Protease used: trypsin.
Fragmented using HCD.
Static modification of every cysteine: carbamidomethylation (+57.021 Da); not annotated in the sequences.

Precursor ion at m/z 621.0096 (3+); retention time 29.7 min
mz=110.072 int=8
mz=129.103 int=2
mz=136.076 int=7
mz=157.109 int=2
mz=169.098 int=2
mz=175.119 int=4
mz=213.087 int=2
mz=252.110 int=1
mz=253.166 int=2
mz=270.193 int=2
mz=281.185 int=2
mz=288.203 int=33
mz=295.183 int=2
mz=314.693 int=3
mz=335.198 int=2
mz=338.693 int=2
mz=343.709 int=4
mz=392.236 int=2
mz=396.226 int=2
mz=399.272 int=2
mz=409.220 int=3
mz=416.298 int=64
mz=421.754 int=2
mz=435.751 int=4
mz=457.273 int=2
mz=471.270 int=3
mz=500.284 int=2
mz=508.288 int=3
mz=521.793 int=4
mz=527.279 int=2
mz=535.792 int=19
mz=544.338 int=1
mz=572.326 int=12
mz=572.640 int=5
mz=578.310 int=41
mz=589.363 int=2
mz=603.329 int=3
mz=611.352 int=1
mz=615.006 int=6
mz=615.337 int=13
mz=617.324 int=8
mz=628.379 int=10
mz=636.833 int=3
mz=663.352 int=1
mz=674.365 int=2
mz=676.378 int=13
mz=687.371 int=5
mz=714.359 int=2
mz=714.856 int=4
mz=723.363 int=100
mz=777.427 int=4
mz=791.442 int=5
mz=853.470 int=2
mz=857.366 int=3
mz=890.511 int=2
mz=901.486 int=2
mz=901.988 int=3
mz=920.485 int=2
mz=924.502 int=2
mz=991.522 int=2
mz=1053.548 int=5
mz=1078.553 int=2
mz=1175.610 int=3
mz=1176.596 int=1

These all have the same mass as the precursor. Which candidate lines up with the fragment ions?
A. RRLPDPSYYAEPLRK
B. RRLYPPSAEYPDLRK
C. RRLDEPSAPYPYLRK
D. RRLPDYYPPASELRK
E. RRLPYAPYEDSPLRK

Answer: B

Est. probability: 99%
Assigned peaks: 129.10 (y1-H2O), 136.08 (immonium Y), 157.11 (b2^2), 213.09 (int(PD)), 270.19 (int(RL)), 295.18 (b4^2), 314.69 (y5^2), 335.20 (b5-NH3^2), 343.71 (b5^2), 392.24 (b6^2), 396.23 (y6^2), 399.27 (y3-NH3), 416.30 (y3), 435.75 (b7^2), 471.27 (b8^2), 527.28 (b9-NH3^2), 535.79 (b9^2), 572.33 (b4-NH3), 589.36 (b4), 611.35 (y5-NH3), 615.01 (precursor-H2O^3), 615.34 (precursor-NH3^3), 617.32 (b10^2), 628.38 (y5), 636.83 (y11^2), 714.36 (b12-H2O^2), 714.86 (b12-NH3^2), 723.36 (b12^2), 791.44 (y6), 853.47 (b7-NH3), 920.49 (y7), 924.50 (b8-NH3), 991.52 (y8), 1053.55 (b9-NH3), 1078.55 (y9), 1175.61 (y10)